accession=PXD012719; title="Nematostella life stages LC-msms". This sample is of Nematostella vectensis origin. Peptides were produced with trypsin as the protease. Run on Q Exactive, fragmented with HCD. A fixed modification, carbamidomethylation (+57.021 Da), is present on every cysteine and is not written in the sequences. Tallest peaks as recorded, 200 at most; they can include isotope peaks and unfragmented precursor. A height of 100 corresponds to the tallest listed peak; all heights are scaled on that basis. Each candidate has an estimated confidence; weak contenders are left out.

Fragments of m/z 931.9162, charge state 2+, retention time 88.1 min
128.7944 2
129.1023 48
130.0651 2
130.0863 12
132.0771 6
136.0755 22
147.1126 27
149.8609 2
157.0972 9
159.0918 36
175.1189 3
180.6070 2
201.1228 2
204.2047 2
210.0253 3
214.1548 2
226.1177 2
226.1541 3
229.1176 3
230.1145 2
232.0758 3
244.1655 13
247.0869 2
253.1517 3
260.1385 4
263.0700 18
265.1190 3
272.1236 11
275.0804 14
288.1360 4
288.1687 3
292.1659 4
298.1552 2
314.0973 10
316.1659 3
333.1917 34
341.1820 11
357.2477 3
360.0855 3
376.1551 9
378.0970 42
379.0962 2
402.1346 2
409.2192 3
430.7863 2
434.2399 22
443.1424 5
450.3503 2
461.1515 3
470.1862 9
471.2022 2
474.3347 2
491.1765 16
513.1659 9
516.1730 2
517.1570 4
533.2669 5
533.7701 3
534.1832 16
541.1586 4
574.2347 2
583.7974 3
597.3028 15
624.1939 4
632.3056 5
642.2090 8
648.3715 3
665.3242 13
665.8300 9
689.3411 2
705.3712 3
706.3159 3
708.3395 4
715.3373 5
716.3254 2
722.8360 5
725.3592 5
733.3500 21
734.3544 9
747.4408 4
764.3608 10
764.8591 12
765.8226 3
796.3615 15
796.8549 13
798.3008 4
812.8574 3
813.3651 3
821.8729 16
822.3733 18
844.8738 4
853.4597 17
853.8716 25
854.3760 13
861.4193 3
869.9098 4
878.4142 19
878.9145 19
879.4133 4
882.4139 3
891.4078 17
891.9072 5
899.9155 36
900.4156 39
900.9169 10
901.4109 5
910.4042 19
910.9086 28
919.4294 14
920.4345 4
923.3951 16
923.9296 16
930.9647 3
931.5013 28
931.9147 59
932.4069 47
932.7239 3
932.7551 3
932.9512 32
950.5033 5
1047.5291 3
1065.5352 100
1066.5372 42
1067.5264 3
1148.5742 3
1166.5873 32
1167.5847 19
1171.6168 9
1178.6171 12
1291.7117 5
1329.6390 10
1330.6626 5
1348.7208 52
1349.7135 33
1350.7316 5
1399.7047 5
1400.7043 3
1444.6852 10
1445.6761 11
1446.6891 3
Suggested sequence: (+43.01)-IDM(+15.99)DYTPDKQYTWK (85%)
Modified residues: carbamylation on the N-terminus and oxidation on M3 | Calculated monoisotopic mass: 1861.8193 Da | Precursor mass error: -0.8 ppm | Matched intensity: 61% | Bond coverage: 12 of 13 | Taxon: Nematostella vectensis | Observed mass: 1861.818 Da
Identified fragments: 147.11 is y1 | 333.19 is y2 | 434.24 is y3 | 597.30 is y4 | 725.36 is y5 | 853.46 is y6 | 1065.54 is y8 | 533.27 is y8++ | 1166.59 is y9 | 583.80 is y9++ | 1329.64 is y10 | 665.32 is y10++ | 1444.69 is y11 | 722.84 is y11++ | 796.36 is y12++ | 853.87 is y13++ | 157.10 is b1 | 272.12 is b2 | 534.18 is b4 | 798.30 is b6 | 765.82 is b12++ | 130.09 is y1-NH3 | 316.17 is y2-NH3 | 708.34 is y5-NH3 | 1047.53 is y8-H2O | 1148.57 is y9-H2O | 764.36 is y12-CH4SO++ | 821.87 is y13-CH4SO++ | 844.87 is y13-H2O++ | 470.19 is b4-CH4SO | 516.17 is b4-H2O | 129.10 is a1 | 899.92 is parent-CH4SO++ | 923.40 is parent-NH3++ | 931.91 is parent++ | 260.14 is int. TW-CO | 263.07 is int. DM(+15.99) | 265.12 is int. YT | 288.14 is int. TW | 341.18 is int. PDK | 378.10 is int. DM(+15.99)D | 541.16 is int. DM(+15.99)DY | 632.31 is int. PDKQY | 733.35 is int. PDKQYT | 136.08 is imm. Y | 159.09 is imm. W | 533.77 is y8++ isotope | 665.83 is y10++ isotope | 734.35 is int. PDKQYT isotope | 764.86 is y12-CH4SO++ isotope | 822.37 is y13-CH4SO++ isotope | 854.38 is y13++ isotope | 900.42 is parent-CH4SO++ isotope | 900.92 is parent-CH4SO++ 2nd isotope | 901.41 is parent-CH4SO++ 3rd isotope | 1066.54 is y8 isotope | 1167.58 is y9 isotope | 1445.68 is y11 isotope | 1446.69 is y11 2nd isotope